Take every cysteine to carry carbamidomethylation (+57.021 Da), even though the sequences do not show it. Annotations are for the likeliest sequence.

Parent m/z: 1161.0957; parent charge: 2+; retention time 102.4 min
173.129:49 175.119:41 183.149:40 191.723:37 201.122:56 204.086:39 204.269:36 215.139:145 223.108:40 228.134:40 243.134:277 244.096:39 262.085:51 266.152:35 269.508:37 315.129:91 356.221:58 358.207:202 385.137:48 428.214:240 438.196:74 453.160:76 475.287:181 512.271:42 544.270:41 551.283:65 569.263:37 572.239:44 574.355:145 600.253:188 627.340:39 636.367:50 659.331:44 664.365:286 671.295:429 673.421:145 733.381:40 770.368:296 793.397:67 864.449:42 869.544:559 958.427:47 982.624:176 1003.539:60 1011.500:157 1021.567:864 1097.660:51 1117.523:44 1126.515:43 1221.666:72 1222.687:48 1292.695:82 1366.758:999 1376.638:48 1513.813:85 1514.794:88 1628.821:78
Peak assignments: y(14) at 1366.758, y(9) at 869.544, b(2) at 243.134, y(5) at 475.287, y(10) at 982.624, a(2) at 215.139, y(6) at 574.355, y(7) at 673.421, y(15) at 1513.813, y(16) at 1628.821, int. SSYD at 453.160, b(3) at 356.221, y(11) at 1097.660, int. PGDD at 385.137, b(5)-H2O at 512.271
Rank 1: ELLSSYDFPGDDIPVVVGSALK, high
PTMs: none; Molecular formula: C106H165N23O35; Order not shown by the fragments: E1-L2, S4-Y6, P9-D11, P14-V15, G18-K22

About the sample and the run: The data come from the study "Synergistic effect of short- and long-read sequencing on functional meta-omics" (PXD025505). Proteins co-extracted from frozen feces (Qiagen AllPrep, APP buffer precipitation); 1 µg run into one SDS gel band, in-gel reduction, alkylation and trypsin digestion; nanoLC-MS/MS with a 120 min gradient on a Q Exactive HF, data-dependent top-10. Sample conditions: organism: human gut metagenome; material: feces; clinical group: healthy; extract: protein fraction from sequential DNA/RNA/protein extraction, in-gel tryptic digest. Proteins were proteolysed with trypsin. Tandem mass spectra were obtained on Q Exactive HF.